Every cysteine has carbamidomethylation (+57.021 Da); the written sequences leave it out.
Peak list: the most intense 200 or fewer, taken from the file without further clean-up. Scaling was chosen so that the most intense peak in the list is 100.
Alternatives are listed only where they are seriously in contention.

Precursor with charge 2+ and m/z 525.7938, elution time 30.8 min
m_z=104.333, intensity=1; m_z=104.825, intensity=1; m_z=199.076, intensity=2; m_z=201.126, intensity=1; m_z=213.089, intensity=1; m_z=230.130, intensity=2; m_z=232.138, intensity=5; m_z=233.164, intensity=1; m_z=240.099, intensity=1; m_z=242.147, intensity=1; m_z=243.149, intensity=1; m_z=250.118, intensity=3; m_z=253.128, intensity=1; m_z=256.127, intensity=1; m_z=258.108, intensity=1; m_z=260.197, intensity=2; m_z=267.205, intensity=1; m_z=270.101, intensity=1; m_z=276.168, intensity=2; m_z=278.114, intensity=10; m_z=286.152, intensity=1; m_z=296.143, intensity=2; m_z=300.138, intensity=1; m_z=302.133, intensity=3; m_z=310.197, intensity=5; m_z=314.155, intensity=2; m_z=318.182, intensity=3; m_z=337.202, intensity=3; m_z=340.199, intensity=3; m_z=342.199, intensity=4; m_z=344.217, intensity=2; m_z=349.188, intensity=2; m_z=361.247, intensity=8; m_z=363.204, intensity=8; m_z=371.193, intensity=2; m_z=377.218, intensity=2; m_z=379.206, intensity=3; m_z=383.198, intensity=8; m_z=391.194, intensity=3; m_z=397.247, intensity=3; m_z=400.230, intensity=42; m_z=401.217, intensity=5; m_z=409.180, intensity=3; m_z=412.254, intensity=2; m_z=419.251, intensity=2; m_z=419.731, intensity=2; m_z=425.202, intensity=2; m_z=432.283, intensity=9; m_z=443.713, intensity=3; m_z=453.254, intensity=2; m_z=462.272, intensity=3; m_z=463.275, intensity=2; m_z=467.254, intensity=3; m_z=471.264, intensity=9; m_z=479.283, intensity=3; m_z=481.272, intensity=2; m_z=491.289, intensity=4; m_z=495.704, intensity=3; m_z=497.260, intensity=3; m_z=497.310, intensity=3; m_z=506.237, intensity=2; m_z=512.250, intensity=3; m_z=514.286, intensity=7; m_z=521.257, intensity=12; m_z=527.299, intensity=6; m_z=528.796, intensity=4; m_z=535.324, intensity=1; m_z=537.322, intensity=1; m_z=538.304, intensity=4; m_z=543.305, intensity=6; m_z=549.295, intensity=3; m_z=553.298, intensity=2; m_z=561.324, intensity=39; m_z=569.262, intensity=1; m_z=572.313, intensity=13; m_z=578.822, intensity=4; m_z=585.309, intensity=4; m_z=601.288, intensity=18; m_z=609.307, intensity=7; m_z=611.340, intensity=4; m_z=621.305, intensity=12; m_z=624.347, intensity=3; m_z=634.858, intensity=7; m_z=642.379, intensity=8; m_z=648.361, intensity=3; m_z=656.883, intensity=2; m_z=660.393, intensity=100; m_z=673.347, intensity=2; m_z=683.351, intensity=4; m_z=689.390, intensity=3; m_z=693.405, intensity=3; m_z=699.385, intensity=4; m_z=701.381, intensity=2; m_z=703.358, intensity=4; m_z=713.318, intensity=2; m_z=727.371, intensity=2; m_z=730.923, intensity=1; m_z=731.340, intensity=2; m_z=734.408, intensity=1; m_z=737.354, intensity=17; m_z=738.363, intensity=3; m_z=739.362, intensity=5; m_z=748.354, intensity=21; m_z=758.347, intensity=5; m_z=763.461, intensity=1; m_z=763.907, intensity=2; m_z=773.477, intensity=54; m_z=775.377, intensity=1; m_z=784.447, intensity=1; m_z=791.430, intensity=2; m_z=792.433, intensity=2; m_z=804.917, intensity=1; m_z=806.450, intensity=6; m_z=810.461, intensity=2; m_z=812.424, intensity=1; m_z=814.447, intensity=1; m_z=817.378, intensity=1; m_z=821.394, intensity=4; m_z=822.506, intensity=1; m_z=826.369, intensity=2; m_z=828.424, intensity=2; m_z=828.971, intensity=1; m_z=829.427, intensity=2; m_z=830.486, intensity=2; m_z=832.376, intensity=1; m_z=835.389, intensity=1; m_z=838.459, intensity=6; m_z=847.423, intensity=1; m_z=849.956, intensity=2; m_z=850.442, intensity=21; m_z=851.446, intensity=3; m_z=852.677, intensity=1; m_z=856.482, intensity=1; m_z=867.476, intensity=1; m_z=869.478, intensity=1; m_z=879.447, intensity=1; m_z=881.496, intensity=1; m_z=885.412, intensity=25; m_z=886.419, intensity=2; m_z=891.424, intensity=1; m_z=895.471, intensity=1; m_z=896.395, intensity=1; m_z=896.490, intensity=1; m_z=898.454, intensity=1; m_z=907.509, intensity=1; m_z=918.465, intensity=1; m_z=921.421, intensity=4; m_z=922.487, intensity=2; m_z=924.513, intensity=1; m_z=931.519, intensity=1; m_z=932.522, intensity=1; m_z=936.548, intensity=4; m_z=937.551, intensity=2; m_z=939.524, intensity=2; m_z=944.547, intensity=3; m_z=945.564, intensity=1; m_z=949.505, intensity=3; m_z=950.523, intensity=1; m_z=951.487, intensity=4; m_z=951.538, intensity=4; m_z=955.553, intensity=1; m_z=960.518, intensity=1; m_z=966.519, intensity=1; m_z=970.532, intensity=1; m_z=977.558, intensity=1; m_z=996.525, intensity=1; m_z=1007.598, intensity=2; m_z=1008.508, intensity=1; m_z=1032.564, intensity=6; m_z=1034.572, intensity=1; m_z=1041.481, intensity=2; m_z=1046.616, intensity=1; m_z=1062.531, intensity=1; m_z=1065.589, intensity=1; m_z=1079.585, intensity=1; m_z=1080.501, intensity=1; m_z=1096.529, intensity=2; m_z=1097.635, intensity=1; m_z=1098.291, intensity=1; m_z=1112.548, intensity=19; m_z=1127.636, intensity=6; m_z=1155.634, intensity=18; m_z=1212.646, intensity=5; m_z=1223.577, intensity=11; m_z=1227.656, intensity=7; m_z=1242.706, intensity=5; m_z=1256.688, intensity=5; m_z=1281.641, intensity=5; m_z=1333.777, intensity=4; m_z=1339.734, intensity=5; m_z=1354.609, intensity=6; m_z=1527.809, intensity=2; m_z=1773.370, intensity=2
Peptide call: GGYIVEATLK, probability 99%
Modified residues: none
Theoretical neutral mass: 1049.5757 Da
Explained intensity: 29%
Bonds covered: 7 of 9
Protein match: Membrane protein insertase YidC (yidC, A5FHA5)
Residues the ladder does not order: L9-K10
What each peak is:
250.118,a3
260.197,y2
278.114,b3
302.133,int. EAT
344.217,y3-NH3
361.247,y3
363.204,a4
391.194,b4
432.283,y4
561.324,y5
642.379,y6-H2O
660.393,y6
773.477,y7
936.548,y8
937.551,y8 M+1

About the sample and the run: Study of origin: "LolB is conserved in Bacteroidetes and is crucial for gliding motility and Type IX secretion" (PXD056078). The biological source of the sample is Flavobacterium johnsoniae. The enzyme used for digestion was trypsin. The measurements were made on timsTOF Pro.